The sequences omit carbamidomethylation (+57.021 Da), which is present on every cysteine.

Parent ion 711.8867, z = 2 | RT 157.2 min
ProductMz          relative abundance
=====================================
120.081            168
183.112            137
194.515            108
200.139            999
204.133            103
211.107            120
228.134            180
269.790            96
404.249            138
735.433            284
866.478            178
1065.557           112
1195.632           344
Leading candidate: NLDTLMALFSIGK [fairly confident, 90%]
Mods: none; Formula: C64H107N15O19S; Share of listed intensity explained: 85%; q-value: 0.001; From protein: Glycine--tRNA ligase beta subunit (glyS, B9L938); Precursor neutral mass: 1421.759 Da
Fragment ions: 120.081 = immonium F; 200.139 = a2; 204.133 = y2; 211.107 = b2-NH3; 228.134 = b2; 404.249 = y4; 735.433 = y7; 866.478 = y8; 1195.632 = y11

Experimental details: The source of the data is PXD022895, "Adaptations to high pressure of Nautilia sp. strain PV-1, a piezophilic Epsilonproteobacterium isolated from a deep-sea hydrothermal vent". The sample analysed here came from Nautilia sp. PV-1. Digestion of the proteins employed trypsin. Which instrument? Q Exactive HF.